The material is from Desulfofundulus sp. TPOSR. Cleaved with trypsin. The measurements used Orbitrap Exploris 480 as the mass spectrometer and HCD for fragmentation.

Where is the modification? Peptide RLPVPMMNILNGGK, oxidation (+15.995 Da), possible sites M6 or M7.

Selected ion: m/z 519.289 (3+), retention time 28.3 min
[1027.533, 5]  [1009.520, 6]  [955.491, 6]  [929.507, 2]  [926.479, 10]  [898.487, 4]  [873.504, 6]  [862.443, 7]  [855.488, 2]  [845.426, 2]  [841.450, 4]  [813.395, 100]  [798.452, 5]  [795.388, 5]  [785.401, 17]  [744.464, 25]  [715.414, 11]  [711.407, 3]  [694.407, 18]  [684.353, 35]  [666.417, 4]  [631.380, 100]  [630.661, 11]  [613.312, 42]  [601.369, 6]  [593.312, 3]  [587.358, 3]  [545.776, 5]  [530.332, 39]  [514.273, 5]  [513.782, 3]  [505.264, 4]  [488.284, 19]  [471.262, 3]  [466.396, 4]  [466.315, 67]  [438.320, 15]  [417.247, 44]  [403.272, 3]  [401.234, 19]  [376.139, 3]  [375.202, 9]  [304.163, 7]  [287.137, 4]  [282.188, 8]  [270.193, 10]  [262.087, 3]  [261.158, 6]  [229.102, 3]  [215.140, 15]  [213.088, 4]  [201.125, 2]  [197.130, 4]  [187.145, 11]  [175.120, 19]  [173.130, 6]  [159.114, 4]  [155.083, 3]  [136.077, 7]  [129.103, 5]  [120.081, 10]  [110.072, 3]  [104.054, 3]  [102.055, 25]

On the basis of b6 at 694.407 and y8 at 862.443, the site that fits is M7, not M6. The modification is located at M7, i.e. RLPVPMM(ox)NILNGGK.

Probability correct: 0.99
Fragment matches: 104.05: immonium M, 129.10: y1-H2O, 175.12: b3-H2O++, 261.16: y3, 270.19: b2, 282.19: b5++, 375.20: y4, 376.14: PMM(ox) internal, 438.32: a4, 466.32: b4, 471.26: y5-NH3, 488.28: y5, 545.78: y10++, 601.37: y6, 666.42: a6, 694.41: b6, 715.41: y7, 798.45: y8-CH4SO, 841.45: b7, 845.43: y8-NH3, 862.44: y8, 955.49: b8